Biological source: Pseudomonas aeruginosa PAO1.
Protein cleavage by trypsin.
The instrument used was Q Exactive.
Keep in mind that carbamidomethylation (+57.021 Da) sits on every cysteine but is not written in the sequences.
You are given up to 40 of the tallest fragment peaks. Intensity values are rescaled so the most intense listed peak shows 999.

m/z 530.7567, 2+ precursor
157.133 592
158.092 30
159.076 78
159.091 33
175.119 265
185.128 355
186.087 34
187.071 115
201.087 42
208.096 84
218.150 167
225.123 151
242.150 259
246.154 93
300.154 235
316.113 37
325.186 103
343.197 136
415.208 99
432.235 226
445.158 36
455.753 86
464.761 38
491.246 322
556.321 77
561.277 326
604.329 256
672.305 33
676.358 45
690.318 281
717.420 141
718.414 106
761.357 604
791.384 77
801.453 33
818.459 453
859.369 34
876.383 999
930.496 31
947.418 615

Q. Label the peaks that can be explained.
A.
175.119: y1 +R
246.154: y2 +A
432.235: y3 +W
561.277: y4 +E
690.318: y5 +E
761.357: y6 +A
876.383: y7 +D
947.418: y8 +A
185.128: b2 +LA
300.154: b3 +D
158.092: y1-NH3
415.208: y3-NH3
672.305: y5-H2O
157.133: a2
159.076: int(AD-CO)
187.071: int(AD)
201.087: int(AE)
316.113: int(DAE)
445.158: int(DAEE)
159.091: W immonium

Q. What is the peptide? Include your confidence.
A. {"LADAEEWAR": "99%"}
Further peaks fit a co-eluting peptide: LQTLLGSEAK/2 at m/z 530.31, with y2 218.150, b2 242.150, b3 343.197, y5 491.246, y6 604.329, y8 818.459